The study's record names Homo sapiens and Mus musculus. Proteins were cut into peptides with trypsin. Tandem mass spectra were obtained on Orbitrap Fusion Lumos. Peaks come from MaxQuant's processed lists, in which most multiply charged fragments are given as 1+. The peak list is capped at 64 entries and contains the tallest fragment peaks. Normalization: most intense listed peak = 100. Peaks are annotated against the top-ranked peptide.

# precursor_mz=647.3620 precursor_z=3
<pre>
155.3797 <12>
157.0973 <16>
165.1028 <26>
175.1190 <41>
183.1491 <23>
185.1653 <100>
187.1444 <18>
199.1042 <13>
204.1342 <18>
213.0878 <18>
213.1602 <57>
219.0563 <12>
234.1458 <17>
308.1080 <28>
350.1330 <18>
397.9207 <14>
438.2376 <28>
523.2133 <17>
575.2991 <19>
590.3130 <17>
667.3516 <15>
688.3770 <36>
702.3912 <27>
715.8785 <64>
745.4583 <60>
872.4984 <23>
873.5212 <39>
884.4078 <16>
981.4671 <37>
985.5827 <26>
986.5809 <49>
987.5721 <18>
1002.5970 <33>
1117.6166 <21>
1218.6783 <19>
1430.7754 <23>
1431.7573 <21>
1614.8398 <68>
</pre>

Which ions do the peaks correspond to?
175.1190 y1, 745.4583 y7, 1002.5970 y9, 1117.6166 y10, 1218.6783 y11, 667.3516 y12++, 715.8785 y13++, 1614.8398 y15, 213.1602 b2, 185.1653 a2, 213.0878 int PD

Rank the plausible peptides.
LVLPSPDTDEKSGLSLLR
Chance of being right: 0.99

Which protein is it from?
Stalled ribosome sensor GCN1 (Gcn1, E9PVA8, Mus musculus), residues 1111 to 1128.

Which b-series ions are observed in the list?
b2.